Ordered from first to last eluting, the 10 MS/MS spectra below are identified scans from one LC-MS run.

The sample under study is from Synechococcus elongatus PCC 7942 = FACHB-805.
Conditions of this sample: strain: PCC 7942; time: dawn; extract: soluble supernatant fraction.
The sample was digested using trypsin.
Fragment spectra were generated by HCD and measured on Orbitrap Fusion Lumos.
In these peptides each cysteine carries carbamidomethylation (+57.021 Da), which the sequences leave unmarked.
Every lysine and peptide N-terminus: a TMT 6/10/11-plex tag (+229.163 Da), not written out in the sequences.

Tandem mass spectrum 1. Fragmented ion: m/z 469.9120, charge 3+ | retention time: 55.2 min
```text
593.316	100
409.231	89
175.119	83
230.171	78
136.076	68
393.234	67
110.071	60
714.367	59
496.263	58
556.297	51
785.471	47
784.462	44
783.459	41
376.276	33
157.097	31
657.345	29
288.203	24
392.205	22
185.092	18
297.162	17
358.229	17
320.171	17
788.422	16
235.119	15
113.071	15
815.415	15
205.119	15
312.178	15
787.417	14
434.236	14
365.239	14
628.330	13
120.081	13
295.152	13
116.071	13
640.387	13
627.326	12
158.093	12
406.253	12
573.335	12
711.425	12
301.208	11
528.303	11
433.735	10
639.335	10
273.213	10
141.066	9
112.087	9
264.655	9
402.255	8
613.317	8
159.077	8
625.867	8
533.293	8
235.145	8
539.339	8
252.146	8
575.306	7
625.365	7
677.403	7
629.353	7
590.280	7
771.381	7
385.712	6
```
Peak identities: y1 175.12, y2 312.18, y3 409.23, y3(2+) 205.12, y4 496.26, y5 593.32, y5(2+) 297.16, b1 393.23, b2 556.30, b3 657.35, b4 714.37, b5 815.42, y1-NH3 158.09, y2-NH3 295.15, y3-NH3 392.21, y5-H2O 575.31, b3-H2O 639.34, a1 365.24, a2 528.30, a3 629.35, a5 787.42, internal-TG-H2O 141.07, internal-PS-CO 157.10, internal-TG 159.08, internal-PS 185.09, internal-PH 235.12, imm. H 110.07, imm. R-NH3 112.09, imm. Y 136.08, intact tag 230.17
Rank 1: YYTGTPSPHR (prob. 99%)
Chemical formula: C61[13C]4H95N16[15N]O18; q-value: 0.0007; Residues the ladder does not order: none

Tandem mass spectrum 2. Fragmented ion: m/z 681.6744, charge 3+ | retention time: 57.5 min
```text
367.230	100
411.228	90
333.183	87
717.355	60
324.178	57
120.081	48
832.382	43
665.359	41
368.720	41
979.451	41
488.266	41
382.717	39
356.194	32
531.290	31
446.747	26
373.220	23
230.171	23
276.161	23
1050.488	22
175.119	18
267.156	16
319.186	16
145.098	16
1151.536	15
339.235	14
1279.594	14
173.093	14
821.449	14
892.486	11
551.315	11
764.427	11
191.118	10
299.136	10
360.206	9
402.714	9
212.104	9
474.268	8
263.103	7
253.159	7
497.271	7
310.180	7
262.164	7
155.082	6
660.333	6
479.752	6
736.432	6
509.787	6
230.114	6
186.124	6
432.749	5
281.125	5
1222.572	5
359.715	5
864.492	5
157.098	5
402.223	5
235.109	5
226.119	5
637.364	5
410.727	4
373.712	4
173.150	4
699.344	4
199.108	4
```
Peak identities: y1 175.12, y3 373.22, y4 474.27, y5 531.29, y6 660.33, y7 717.36, y8 832.38, y9 979.45, y10 1050.49, y11 1151.54, y12 1222.57, y13 1279.59, b1 367.23, b3 551.32, b4 665.36, b4(2+) 333.18, b5 764.43, b5(2+) 382.72, b6 821.45, b6(2+) 411.23, b7 892.49, b7(2+) 446.75, b8(2+) 497.27, y3-NH3 356.19, y7-H2O 699.34, b3-H2O(2+) 267.16, b4-H2O(2+) 324.18, b5-H2O(2+) 373.71, b6-H2O(2+) 402.22, b6-NH3(2+) 402.71, b8-H2O(2+) 488.27, a1 339.24, a4 637.36, a5 736.43, a7 864.49, internal-AT-CO 145.10, internal-AT-H2O 155.08, internal-VG 157.10, internal-AT 173.09, internal-TP 199.11, internal-GAT-H2O 212.10, internal-GAT 230.11, internal-FD-CO 235.11, internal-FD 263.10, internal-PSN-H2O 281.13, internal-PSN 299.14, imm. F 120.08, intact tag 230.17
Rank 1: HPSNVGATAFDGEGTPTR (prob. 99%)
Chemical formula: C84[13C]4H136N25[15N]O30; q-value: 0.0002; Protein: Modulator of DNA gyrase (Synpcc7942_1289, Q31NQ0); Protein's organism: Synechococcus elongatus; Residues the ladder does not order: P2-S3, P16-T17

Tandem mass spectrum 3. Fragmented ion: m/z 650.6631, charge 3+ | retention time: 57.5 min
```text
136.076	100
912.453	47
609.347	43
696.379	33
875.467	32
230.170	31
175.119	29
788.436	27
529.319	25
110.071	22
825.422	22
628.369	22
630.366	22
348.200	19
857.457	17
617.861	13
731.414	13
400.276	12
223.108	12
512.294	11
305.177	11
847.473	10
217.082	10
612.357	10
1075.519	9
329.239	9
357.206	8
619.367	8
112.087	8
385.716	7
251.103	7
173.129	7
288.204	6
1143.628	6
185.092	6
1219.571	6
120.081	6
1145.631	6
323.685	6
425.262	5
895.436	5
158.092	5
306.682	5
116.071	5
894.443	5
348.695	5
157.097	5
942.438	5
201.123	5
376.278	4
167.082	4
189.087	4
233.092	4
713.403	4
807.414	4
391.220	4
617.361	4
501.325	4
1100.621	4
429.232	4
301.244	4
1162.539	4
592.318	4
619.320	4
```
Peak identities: y1 175.12, y2 288.20, y3 425.26, y4 512.29, y5 609.35, y5(2+) 305.18, y6 696.38, y6(2+) 348.70, y7 825.42, y8 912.45, y9 1075.52, y10 1162.54, y11 1219.57, b1 329.24, b2 400.28, b3 529.32, b4 630.37, b5 731.41, b6 788.44, b7 875.47, y1-NH3 158.09, y5-NH3 592.32, y7-H2O 807.41, y8-H2O 894.44, y8-NH3 895.44, b4-H2O 612.36, b5-H2O 713.40, b7-H2O 857.46, a1 301.24, a3 501.33, a7 847.47, internal-SP-CO 157.10, internal-SP-H2O 167.08, internal-SP 185.09, internal-SE-CO 189.09, internal-SE 217.08, internal-SY-CO 223.11, internal-SY-H2O 233.09, internal-SY 251.10, imm. H 110.07, imm. R-NH3 112.09, imm. Y 136.08, intact tag 230.17
Rank 1: VAETTGSYSESPSHLR (prob. 99%)
Chemical formula: C80[13C]4H133N22[15N]O30; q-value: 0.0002; Protein: DNA mismatch repair protein MutL (Synpcc7942_1780, Q31MA9); Protein's organism: Synechococcus elongatus; Residues the ladder does not order: none

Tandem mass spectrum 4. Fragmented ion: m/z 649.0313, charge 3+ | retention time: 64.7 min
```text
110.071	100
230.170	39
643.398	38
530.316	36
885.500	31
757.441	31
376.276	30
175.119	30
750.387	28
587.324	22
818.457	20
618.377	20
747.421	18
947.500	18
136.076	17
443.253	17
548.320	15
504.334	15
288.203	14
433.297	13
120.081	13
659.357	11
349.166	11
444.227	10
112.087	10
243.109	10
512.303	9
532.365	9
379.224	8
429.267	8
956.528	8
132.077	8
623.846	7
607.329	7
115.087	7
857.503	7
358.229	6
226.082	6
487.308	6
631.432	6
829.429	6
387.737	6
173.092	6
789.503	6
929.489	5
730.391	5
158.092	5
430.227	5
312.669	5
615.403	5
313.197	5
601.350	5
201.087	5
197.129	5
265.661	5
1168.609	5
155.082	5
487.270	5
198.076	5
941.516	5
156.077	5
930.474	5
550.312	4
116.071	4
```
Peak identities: y1 376.28, y2 504.33, y3 618.38, y4 747.42, y5 818.46, y6 947.50, b1 358.23, b2 429.27, b3 530.32, b4 643.40, b5 757.44, b6 885.50, y2-NH3 487.31, y3-NH3 601.35, y4-NH3 730.39, y6-H2O 929.49, y6-NH3 930.47, b3-H2O 512.30, a4 615.40, a6 857.50, intact tag 230.17
Rank 1: QATINQLEAENQK (prob. 99%)
Chemical formula: C77[13C]8H143N21[15N]2O28; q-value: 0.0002; Protein: DZANK-type domain-containing protein (Synpcc7942_1402, Q31ND7); Protein's organism: Synechococcus elongatus; Residues the ladder does not order: none

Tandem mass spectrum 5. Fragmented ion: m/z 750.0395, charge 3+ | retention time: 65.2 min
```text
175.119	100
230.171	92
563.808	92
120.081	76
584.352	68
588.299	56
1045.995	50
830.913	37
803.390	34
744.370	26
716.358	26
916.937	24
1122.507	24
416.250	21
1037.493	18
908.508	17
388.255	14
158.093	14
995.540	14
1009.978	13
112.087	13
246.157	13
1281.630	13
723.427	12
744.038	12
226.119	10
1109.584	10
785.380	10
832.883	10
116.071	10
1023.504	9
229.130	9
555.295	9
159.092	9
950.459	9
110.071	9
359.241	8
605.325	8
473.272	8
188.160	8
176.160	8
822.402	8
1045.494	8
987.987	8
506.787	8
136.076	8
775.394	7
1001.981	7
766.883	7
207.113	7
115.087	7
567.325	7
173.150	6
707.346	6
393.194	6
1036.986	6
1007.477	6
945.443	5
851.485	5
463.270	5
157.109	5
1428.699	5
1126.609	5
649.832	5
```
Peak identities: y1 175.12, y2 246.16, y3 359.24, y5 584.35, y8(2+) 463.27, y9(2+) 506.79, y10 1126.61, y10(2+) 563.81, y12(2+) 649.83, y14(2+) 766.88, y15(2+) 830.91, y17(2+) 916.94, b1 416.25, b2 473.27, b3 588.30, b4 716.36, b5 803.39, b6 950.46, b7 1007.48, b8 1122.51, b13(2+) 832.88, b15(2+) 945.44, b16(2+) 1001.98, b17(2+) 1037.49, y1-H2O 157.11, y1-NH3 158.09, y2-NH3 229.13, y5-NH3 567.33, y6-NH3 723.43, y7-NH3 851.49, y8-NH3 908.51, y9-NH3 995.54, y10-NH3 1109.58, y10-NH3(2+) 555.30, y12-NH3 1281.63, y13-NH3 1428.70, y15-NH3(2+) 822.40, b5-H2O 785.38, a1 388.26, a5 775.39, parent-H2O(3+) 744.04, parent-NH3(3+) 744.37, internal-PQ 226.12, imm. R-NH3 112.09, imm. F 120.08, imm. W 159.09, intact tag 230.17
Rank 1: WGDQSFGDNSGQRPQLAR (prob. 99%)
Chemical formula: C93[13C]4H147N30[15N]O31; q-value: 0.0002; Residues the ladder does not order: G11-R13, P14-Q15

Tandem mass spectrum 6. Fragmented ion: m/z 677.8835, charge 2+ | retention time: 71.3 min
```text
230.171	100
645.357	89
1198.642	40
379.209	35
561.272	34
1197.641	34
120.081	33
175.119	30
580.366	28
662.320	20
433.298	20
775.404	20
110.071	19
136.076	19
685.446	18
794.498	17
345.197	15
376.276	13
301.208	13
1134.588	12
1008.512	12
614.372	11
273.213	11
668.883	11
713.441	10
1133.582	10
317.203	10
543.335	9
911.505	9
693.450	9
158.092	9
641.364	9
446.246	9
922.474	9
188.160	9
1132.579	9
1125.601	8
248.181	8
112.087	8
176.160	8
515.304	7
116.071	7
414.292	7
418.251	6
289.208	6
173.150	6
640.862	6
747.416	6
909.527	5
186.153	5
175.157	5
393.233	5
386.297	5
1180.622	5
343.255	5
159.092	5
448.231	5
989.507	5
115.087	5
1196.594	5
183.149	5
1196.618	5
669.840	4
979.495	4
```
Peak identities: y1 376.28, y2 433.30, y3 580.37, y4 693.45, y5 794.50, y6 909.53, b1 317.20, b2 446.25, b3 561.27, b4 662.32, b5 775.40, b6 922.47, b7 979.50, a1 289.21, a2 418.25, a5 747.42, parent-H2O(2+) 668.88, imm. F 120.08, intact tag 230.17
Rank 1: SEDTIFGK (prob. 99%)
Chemical formula: C55[13C]8H101N11[15N]2O19; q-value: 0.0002; Residues the ladder does not order: none

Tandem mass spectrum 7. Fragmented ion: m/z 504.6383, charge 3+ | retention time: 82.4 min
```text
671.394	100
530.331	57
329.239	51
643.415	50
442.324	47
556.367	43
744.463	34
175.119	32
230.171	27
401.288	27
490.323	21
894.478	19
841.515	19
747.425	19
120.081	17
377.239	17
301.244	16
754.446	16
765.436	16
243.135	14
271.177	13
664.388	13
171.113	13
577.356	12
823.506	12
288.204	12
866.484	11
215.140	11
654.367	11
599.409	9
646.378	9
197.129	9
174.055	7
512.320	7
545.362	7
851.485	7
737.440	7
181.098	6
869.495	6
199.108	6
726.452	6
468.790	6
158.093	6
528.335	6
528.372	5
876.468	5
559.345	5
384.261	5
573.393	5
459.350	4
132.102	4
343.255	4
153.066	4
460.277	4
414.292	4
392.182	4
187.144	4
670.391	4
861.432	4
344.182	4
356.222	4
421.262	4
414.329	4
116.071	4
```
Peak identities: y1 175.12, y2 288.20, y3 401.29, y4 530.33, y5 643.42, y6 744.46, y7 841.52, y7(2+) 421.26, b1 329.24, b2 442.32, b3 556.37, b4 671.39, b6 869.50, y1-NH3 158.09, y2-NH3 271.18, y3-NH3 384.26, y4-H2O 512.32, y6-H2O 726.45, y7-H2O 823.51, b4-NH3 654.37, b6-H2O 851.49, a1 301.24, a2 414.33, a3 528.37, internal-PT-CO 171.11, internal-PT-H2O 181.10, internal-TL-CO 187.14, internal-TL-H2O 197.13, internal-PT 199.11, internal-TL 215.14, internal-LE 243.14, internal-TLE 344.18, internal-LEL 356.22, intact tag 230.17
Rank 1: VLNDPTLELLR (prob. 99%)
Chemical formula: C65[13C]4H119N16[15N]O20; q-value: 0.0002; Protein: Delta-aminolevulinic acid dehydratase (hemB, P43087); Protein's organism: Synechococcus elongatus; Residues the ladder does not order: none

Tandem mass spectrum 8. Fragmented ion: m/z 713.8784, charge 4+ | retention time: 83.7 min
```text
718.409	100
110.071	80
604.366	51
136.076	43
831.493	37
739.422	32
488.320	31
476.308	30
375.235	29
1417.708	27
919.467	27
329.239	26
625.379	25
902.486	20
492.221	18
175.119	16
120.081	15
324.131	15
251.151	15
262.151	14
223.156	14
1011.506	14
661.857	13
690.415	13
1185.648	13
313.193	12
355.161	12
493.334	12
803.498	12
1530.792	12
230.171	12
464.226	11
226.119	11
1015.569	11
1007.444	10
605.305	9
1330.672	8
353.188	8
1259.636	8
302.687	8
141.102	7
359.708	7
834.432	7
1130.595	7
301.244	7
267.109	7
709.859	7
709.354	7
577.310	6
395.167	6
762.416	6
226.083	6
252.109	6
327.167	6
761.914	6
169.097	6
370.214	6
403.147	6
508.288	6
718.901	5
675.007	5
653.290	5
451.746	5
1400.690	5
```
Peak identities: y1 175.12, y2 262.15, y3 375.24, y4 488.32, y5 625.38, y5(2+) 313.19, y6 739.42, y6(2+) 370.21, y7 902.49, y7(2+) 451.75, y8 1015.57, y8(2+) 508.29, y9 1130.60, y10 1259.64, y11 1330.67, y12 1417.71, y12(2+) 709.35, y13 1530.79, y14(2+) 834.43, y18(2+) 1011.51, b1 329.24, b2 476.31, b3 604.37, b4 718.41, b5 831.49, b9 1185.65, b10(2+) 661.86, b12(2+) 761.91, b15(2+) 919.47, y12-NH3 1400.69, a1 301.24, a4 690.42, a5 803.50, internal-PA-CO 141.10, internal-PA 169.10, internal-HL-CO 223.16, internal-PAG 226.12, internal-HL 251.15, internal-NH 252.11, internal-EH 267.11, internal-GEH 324.13, internal-PAGE 355.16, internal-AGEH 395.17, internal-SAED 403.15, internal-PAGEH 492.22, internal-PAGEHL 605.31, imm. H 110.07, imm. F 120.08, imm. Y 136.08, intact tag 230.17, y12(2+) 13C 709.86, b12(2+) 13C 762.42
Rank 1: VFQNLPAGEHLSAEDLYNHLLSR (prob. 99%)
Chemical formula: C125[13C]4H199N34[15N]O38; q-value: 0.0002; Protein: Ferric uptake regulation protein (fur, Q55244); Protein's organism: Synechococcus elongatus; Residues the ladder does not order: P6-E9

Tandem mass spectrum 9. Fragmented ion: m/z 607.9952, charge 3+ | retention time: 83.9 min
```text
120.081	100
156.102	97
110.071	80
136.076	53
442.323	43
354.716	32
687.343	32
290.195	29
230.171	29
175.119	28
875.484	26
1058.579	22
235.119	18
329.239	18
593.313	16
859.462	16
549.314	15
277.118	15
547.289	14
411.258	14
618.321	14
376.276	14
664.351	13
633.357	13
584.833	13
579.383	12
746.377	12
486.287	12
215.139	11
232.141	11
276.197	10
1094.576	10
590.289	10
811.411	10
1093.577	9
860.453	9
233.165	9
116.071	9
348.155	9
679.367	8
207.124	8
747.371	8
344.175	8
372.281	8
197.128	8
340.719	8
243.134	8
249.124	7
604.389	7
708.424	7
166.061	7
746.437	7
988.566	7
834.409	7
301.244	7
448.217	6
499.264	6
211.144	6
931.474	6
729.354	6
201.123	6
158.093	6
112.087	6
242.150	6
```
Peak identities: y1 175.12, y5 590.29, y6 687.34, y6(2+) 344.18, y7 834.41, b2 486.29, b3 633.36, b4 746.44, b5 875.48, b6 988.57, y1-NH3 158.09, imm. R-NH3 112.09, imm. F 120.08, intact tag 230.17
Rank 1: QQFLELFPQAESR (prob. 95%)
Chemical formula: C80[13C]4H129N20[15N]O24; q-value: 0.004; Protein: Probable mannosyltransferase (Synpcc7942_1887, Q31M02); Protein's organism: Synechococcus elongatus; Residues the ladder does not order: Q1-Q2, Q9-S12
Another precursor seems to contribute: VLHELFEAYPHLQAVSEGR, charge 4, m/z 606.83; its peaks: y2 232.14, b2 442.32, y4 448.22, y5 547.29, b3 579.38, y6 618.32, b4 708.42, y7 746.38, y8 859.46, y10 1093.58

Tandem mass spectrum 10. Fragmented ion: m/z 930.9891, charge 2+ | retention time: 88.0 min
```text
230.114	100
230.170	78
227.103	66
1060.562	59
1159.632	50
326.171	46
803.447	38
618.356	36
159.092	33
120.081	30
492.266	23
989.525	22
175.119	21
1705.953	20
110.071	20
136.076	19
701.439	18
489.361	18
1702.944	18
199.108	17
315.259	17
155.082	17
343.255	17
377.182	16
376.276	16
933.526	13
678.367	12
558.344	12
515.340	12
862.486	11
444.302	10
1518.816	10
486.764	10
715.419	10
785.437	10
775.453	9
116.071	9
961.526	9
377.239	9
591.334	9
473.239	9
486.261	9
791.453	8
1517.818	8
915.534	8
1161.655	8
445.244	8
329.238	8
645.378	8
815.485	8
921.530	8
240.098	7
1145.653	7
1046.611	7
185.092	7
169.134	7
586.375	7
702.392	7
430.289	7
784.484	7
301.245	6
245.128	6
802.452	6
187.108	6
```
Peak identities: y3 230.11, y4 377.18, b2 430.29, b3 558.34, b4 645.38, b5 702.39, b6 803.45, b7 989.53, b8 1060.56, b9 1159.63, b6-H2O 785.44, a6 775.45, a7 961.53, internal-VPE 326.17, internal-PEVF 473.24, imm. F 120.08, imm. W 159.09, intact tag 230.17
Rank 1: SLQSGTWAVPEVFPGG (prob. 98%)
Chemical formula: C83[13C]4H130N19[15N]O25; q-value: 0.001; Protein: Dihydroorotate dehydrogenase catalytic domain-containing protein (Synpcc7942_2385, Q31KK4); Protein's organism: Synechococcus elongatus; Residues the ladder does not order: S1-L2, P10-V12, P14-G16